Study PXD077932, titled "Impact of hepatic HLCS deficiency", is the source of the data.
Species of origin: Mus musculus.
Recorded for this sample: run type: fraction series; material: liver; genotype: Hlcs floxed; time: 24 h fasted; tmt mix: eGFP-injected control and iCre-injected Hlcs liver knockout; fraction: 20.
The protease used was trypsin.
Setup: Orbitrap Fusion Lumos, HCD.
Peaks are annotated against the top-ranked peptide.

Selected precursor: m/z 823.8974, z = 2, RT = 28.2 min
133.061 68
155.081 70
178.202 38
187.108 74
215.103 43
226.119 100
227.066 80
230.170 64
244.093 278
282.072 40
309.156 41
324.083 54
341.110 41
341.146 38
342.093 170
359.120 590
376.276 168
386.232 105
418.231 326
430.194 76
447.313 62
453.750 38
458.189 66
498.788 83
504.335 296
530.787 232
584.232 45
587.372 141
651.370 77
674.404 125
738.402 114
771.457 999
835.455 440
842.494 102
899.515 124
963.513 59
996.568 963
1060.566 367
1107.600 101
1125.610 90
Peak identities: 155.08 = PG internal, 187.11 = DV-CO internal, 215.10 = DV internal, 226.12 = PGA internal, 227.07 = b2-NH3, 230.17 = tag ion, 244.09 = b2, 341.11 = b3-H2O, 342.09 = b3-NH3, 359.12 = b3, 376.28 = y1, 430.19 = a4, 447.31 = y2, 453.75 = y7++, 458.19 = b4, 498.79 = y9-CH4SO++, 504.34 = y3, 530.79 = y9++, 587.37 = y4-CH4SO, 651.37 = y4, 674.40 = y5-CH4SO, 738.40 = y5, 771.46 = y6-CH4SO, 835.46 = y6, 842.49 = y7-CH4SO, 899.52 = y8-CH4SO, 963.51 = y8, 996.57 = y9-CH4SO, 1060.57 = y9, 1125.61 = y10-CH4SO
Suggested sequence: DQDVEPGAPSM[+15.9949]GAK[+229.1629]
Conf.: very strong, 99%
Precursor error: -1.1 ppm | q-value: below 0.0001 | Protein: Bifunctional glutamate/proline--tRNA ligase (Eprs1, Q8CGC7) | Position in protein: 1464-1477 | Order not fixed by the main ion series: D1-Q2